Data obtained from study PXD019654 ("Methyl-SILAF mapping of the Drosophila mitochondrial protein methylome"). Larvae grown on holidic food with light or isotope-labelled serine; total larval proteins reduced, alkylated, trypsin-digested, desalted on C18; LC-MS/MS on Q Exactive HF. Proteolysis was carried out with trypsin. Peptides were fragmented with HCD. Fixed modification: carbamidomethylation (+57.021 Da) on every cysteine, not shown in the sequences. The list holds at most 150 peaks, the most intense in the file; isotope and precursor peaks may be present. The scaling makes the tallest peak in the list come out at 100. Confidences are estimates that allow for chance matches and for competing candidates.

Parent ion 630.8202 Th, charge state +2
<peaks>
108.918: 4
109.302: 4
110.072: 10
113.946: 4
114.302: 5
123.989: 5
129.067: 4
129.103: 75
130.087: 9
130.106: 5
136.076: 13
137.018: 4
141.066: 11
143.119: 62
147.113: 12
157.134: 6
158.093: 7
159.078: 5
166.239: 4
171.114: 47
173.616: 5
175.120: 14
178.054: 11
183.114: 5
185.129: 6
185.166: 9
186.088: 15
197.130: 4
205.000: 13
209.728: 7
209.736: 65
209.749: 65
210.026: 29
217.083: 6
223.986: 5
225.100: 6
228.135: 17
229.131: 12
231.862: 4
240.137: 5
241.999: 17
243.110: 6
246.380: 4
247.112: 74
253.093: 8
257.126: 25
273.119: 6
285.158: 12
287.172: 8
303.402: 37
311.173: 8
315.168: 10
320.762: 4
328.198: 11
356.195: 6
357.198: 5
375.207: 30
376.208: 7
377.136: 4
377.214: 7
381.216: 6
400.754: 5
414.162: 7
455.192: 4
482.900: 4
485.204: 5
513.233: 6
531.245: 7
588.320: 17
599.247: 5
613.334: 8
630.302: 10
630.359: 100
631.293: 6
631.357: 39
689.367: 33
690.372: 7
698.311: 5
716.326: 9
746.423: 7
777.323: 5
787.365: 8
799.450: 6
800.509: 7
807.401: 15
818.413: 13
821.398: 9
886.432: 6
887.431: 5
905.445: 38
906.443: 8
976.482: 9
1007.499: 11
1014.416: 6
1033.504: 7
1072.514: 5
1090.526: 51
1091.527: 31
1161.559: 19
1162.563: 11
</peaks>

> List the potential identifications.
- VAGGASETGGVKPM 0.99

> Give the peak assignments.
a2+ (143.119), b2+ (171.114), internal AGG (186.088), b3+ (228.135), y2+ (247.112), internal AGGA (257.126), internal GGAS (273.119), b4+ (285.158), internal TGGV (315.168), a5+ (328.198), b5+ (356.195), y3-H2O+ (357.198), y3+ (375.207), y3+ isotope (376.208), y6+ (588.320), y7+ (689.367), y7+ isotope (690.372), b10+ (787.365), y8+ (818.413), b11+ (886.432), b11+ isotope (887.431), y9+ (905.445), y9+ isotope (906.443), y10+ (976.482), y11+ (1033.504), y12-H2O+ (1072.514), y12+ (1090.526), y12+ isotope (1091.527), y13+ (1161.559), y13+ isotope (1162.563)

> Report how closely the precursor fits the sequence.
Taking 630.8163 as the calculated m/z, the error equals +6.2 ppm.